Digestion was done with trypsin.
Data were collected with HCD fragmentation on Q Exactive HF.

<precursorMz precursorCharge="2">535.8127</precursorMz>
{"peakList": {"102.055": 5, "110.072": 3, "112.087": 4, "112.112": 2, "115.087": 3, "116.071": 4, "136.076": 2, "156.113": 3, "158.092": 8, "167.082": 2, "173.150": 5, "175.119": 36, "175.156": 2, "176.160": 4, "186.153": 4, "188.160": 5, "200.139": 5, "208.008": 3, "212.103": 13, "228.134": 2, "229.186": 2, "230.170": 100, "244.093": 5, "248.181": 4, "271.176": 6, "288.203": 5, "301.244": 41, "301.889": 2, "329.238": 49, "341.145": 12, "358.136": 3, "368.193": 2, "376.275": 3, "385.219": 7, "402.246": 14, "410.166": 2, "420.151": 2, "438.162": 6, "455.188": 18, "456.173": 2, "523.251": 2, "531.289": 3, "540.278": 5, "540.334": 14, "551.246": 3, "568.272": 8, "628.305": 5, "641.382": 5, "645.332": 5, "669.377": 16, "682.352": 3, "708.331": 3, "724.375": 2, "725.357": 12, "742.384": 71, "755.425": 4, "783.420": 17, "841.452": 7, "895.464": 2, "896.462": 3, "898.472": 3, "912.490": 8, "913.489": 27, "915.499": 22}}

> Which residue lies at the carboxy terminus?
That is arginine (R).

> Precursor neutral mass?
Using (m/z − 1.00728) × 2, the mass is 1069.611 Da.

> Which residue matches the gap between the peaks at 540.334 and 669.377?
Gap of 129.043 observed, consistent with residue mass 129.043 for glutamate (E).

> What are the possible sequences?
[+229.1629]-VPNENIR - confident

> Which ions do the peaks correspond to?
{"y1": 175.119, "y2": 288.203, "y3": 402.246, "y4": 531.289, "y5": 645.332, "y6": 742.384, "b1": 329.238, "b3": 540.334, "b4": 669.377, "b5": 783.420, "y1-NH3": 158.092, "y2-NH3": 271.176, "y3-NH3": 385.219, "y5-NH3": 628.305, "y6-H2O": 724.375, "y6-NH3": 725.357, "a1": 301.244, "a4": 641.382, "a5": 755.425, "int. NI-CO": 200.139, "int. PN": 212.103, "int. NI": 228.134, "int. NE": 244.093, "int. PNE": 341.145, "int. NEN": 358.136, "int. PNEN": 455.188, "int. PNENI": 568.272, "imm(E)": 102.055, "imm(R-NH3)": 112.087, "cleaved tag": 230.170}

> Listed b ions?
b1, b3, b4 and b5.

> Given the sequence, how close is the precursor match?
That is an error of +2.4 ppm, since the calculated m/z is 535.8114.

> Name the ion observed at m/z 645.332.
m/z 645.332, ion y5, the last 5 residues (NENIR), charge 1+.

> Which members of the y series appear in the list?
y1, y2, y3, y4, y5 and y6.